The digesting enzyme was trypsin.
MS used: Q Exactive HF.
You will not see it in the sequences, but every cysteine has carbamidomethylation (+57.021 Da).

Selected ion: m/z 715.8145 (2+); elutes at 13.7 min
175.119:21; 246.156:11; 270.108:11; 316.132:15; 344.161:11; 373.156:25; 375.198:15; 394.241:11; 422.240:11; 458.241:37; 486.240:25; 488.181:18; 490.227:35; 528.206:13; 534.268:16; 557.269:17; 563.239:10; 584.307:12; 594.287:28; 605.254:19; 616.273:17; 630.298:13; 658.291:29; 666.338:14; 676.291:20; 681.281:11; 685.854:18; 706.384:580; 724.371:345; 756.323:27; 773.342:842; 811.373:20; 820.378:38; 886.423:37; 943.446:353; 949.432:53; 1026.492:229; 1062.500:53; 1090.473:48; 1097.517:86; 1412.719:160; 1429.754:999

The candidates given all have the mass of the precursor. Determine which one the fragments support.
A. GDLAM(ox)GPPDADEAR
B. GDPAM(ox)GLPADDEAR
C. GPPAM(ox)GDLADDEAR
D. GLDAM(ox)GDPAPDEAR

B, that is, GDPAM(ox)GLPADDEAR.

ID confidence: 0.99
Fragment annotation: 175.119 [y1]; 246.156 [y2]; 375.198 [y3]; 490.227 [y4]; 605.254 [y5]; 676.291 [y6]; 773.342 [y7]; 886.423 [y8]; 943.446 [y9]; 1090.473 [y10]; 270.108 [b3]; 488.181 [b5]; 658.291 [b7]; 756.323 [y7-NH3]; 1097.517 [y11-CH4SO]; 594.287 [b7-CH4SO]; 316.132 [PAM(ox) internal]; 373.156 [PAM(ox)G internal]; 486.240 [PAM(ox)GL internal]